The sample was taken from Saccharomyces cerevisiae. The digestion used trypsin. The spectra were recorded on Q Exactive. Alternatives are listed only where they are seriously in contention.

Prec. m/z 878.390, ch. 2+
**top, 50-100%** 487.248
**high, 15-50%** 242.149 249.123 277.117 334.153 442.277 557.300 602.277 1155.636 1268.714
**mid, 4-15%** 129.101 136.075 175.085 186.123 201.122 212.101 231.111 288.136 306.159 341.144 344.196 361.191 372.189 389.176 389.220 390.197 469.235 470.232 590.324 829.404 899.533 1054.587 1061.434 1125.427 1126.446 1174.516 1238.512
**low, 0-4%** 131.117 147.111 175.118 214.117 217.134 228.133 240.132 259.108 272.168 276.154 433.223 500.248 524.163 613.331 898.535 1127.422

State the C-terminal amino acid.
K, that is, lysine.

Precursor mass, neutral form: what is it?
Take the m/z, subtract 1.00728, multiply what remains by 2, and you get 1754.765 Da.

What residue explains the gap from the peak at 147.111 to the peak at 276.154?
Observed 129.043, residue mass 129.043, matched to glutamate (E).

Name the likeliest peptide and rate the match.
EFLQLC(+45.99)M(+15.99)NIDPNEK (near certain)

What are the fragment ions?
ion	m/z
y1-H2O	129.101
y1	147.111
int PN	212.101
int NI	228.133
int LQ	242.149
a2	249.123
b2-H2O	259.108
y2	276.154
b2	277.117
int PNE	341.144
b3-H2O	372.189
b3	390.197
y4-H2O	469.235
y4-NH3	470.232
y4	487.248
b4-H2O	500.248
int LC(+45.99)M(+15.99)N	524.163
y5	602.277
b5-H2O	613.331
y7	829.404
y9-CH4SO	1061.434
y9	1125.427
y10-CH4SO	1174.516
y10	1238.512

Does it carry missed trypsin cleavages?
No missed cleavages.

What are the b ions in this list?
b2 and b3.

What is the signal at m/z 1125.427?
The peak at m/z 1125.427 belongs to y9, i.e. the last 9 residues (CMNIDPNEK), charge 1+.

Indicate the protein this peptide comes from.
Asparagine synthetase [glutamine-hydrolyzing] 1 (ASN1, P49089), residues 427 to 440.